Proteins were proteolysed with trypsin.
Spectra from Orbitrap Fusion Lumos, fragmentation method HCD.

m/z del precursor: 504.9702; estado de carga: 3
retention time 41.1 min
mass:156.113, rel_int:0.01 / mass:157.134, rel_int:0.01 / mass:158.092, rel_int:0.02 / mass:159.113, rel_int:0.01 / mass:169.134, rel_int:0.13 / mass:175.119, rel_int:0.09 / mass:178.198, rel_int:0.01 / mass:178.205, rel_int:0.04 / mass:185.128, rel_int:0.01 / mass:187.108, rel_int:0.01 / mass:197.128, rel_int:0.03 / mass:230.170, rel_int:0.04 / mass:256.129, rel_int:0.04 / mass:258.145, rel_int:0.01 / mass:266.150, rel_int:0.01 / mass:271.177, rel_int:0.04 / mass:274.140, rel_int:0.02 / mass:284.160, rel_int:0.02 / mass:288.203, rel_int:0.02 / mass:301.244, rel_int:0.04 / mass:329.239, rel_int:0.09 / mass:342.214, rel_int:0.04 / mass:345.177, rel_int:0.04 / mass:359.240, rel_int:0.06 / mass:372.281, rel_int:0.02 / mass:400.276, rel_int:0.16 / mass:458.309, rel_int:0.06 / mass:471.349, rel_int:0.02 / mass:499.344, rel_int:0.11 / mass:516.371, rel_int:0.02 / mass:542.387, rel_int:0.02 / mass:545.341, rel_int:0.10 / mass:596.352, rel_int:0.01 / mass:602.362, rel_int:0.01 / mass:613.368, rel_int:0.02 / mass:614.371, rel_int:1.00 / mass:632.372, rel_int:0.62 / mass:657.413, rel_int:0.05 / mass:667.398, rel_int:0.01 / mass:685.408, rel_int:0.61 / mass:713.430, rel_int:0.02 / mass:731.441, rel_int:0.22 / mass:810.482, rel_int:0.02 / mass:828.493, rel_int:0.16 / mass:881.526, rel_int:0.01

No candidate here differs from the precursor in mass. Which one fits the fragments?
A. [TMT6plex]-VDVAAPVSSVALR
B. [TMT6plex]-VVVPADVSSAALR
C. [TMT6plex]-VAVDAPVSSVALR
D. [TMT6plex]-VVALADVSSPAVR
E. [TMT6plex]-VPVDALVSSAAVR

C.

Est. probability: 0.99
Fragment ions:
ion	m/z
y1 +R	175.119
y2 +L	288.203
y3 +A	359.240
y4 +V	458.309
y5 +S	545.341
y6 +S	632.372
y7 +V	731.441
y8 +P	828.493
b1 +[TMT6plex]-V	329.239
b2 +A	400.276
b3 +V	499.344
b4 +D	614.371
b5 +A	685.408
b7 +PV	881.526
y1-NH3	158.092
y2-NH3	271.177
y3-NH3	342.214
y7-H2O	713.430
y8-H2O	810.482
b5-H2O	667.398
a1	301.244
a2	372.281
a3	471.349
a5	657.413
internal AL-CO	157.134
internal VS-CO	159.113
internal PV-CO	169.134
internal AL	185.128
internal VS	187.108
internal PV	197.128
internal VSS-H2O	256.129
internal SVA	258.145
internal PVS-H2O	266.150
internal VSS	274.140
internal PVS	284.160
internal SSVA	345.177
whole tag	230.170